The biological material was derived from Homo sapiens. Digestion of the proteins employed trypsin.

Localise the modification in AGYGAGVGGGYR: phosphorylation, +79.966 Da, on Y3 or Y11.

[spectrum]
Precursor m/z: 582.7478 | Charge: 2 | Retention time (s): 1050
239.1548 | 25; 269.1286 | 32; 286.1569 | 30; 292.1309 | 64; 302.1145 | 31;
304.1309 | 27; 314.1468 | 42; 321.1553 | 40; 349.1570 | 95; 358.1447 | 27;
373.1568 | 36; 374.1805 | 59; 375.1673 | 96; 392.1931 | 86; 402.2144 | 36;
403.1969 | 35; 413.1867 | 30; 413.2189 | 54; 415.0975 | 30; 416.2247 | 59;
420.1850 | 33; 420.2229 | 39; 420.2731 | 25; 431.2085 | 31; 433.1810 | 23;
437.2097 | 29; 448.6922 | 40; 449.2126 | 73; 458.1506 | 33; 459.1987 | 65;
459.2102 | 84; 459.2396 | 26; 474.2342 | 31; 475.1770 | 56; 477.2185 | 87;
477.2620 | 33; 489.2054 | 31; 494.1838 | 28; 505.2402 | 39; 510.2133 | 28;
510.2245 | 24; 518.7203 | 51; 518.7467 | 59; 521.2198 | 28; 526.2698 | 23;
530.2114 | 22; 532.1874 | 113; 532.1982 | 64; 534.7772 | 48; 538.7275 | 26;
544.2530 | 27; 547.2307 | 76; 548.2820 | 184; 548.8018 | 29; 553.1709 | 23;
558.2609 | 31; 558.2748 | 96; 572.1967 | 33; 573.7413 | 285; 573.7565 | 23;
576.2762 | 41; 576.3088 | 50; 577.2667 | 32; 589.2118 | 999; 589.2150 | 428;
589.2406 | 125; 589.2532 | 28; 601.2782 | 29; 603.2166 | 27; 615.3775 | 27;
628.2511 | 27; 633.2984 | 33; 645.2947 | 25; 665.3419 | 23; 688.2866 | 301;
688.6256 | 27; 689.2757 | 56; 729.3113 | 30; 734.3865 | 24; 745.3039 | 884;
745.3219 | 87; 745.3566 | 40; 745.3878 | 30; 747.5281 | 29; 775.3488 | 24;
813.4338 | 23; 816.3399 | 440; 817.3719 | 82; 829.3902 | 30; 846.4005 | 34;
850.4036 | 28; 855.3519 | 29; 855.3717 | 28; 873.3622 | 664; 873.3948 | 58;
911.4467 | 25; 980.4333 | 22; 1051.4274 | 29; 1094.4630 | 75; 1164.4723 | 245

Placement on Y11 fits y5 at 589.2118, y7 at 745.3039 and y9 at 873.3622; placement on Y3 does not. The modification sits at Y11, so the peptide is AGYGAGVGGGY[Phospho]R.

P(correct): 99%
Peak annotations: 589.21 -> y5, 745.30 -> y7, 873.36 -> y9, 816.34 -> y8, 688.29 -> y6, 573.74 -> p-H2O²⁺, 548.28 -> a7, 532.19 -> y4, 349.16 -> b4, 477.22 -> b6, 392.19 -> a5, 547.23 -> y11²⁺, 449.21 -> a6, 459.20 -> b6-H2O, 292.13 -> b3, 475.18 -> y3, 518.72 -> y10²⁺, 576.28 -> b7, 321.16 -> a4, 373.16 -> y7²⁺, 458.15 -> y3-NH3, 572.20 -> y5-NH3, 633.30 -> b8, 420.19 -> b5, 558.26 -> b7-H2O